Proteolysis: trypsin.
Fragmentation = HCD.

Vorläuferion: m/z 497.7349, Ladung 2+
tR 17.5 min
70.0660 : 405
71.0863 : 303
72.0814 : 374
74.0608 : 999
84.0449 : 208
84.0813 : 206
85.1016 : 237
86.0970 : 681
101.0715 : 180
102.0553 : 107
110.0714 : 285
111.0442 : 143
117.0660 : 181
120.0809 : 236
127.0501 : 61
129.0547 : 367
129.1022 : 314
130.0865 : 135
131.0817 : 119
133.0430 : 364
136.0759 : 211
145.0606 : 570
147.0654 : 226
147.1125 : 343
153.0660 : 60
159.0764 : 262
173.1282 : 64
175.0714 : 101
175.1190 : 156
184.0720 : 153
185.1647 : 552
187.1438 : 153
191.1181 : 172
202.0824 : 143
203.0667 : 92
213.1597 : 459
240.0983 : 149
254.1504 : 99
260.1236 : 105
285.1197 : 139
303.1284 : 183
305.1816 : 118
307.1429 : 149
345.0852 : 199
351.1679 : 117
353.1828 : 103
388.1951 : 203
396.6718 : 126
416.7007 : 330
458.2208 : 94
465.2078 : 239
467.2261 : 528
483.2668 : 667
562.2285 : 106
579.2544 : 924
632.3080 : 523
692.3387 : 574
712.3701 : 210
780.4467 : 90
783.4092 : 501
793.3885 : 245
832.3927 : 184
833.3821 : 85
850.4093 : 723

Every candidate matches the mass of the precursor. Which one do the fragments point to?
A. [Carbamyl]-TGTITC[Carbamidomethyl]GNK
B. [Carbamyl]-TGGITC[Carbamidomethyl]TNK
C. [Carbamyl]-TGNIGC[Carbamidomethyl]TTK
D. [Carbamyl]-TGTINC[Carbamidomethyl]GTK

D, namely [Carbamyl]-TGTINC[Carbamidomethyl]GTK.

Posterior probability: 0.99
Assignments: 147.1125 [y1+]; 305.1816 [y3+]; 465.2078 [y4+]; 579.2544 [y5+]; 692.3387 [y6+]; 793.3885 [y7+]; 850.4093 [y8+]; 145.0606 [b1+]; 202.0824 [b2+]; 303.1284 [b3+]; 129.1022 [y1-H2O+]; 130.0865 [y1-NH3+]; 562.2285 [y5-NH3+]; 388.1951 [y7-H2O++]; 832.3927 [y8-H2O+]; 833.3821 [y8-NH3+]; 416.7007 [y8-H2O++]; 184.0720 [b2-H2O+]; 285.1197 [b3-H2O+]; 117.0660 [a1+]; 74.0608 [immonium T]; 84.0813 [immonium K-NH3]; 86.0970 [immonium L/I]; 133.0430 [immonium C(cam)]